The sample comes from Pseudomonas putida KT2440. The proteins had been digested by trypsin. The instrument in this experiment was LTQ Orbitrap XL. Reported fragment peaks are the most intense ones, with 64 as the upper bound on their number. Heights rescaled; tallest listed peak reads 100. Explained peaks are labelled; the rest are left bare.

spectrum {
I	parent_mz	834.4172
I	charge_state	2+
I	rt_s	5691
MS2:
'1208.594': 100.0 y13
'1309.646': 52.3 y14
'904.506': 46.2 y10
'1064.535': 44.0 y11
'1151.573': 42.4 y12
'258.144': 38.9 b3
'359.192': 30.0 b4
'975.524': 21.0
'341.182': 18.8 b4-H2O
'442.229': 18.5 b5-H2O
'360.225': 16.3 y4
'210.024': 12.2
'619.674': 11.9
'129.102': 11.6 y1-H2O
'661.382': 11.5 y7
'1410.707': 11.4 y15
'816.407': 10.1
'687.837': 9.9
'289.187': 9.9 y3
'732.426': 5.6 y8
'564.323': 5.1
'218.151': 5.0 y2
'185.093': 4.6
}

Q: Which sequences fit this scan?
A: SGLTTGSC[+57.0215]ATATSLAAAK
Confidence in the match: near certain, 99%

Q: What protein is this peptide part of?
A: Cobalt-precorrin-5B C(1)-methyltransferase (cbiD, Q88DJ4), residues 14 to 31.

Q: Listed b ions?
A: b3 and b4.

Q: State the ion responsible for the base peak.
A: What appears at m/z 1208.594 is y13, namely the last 13 residues (GSCATATSLAAAK), charge 1+.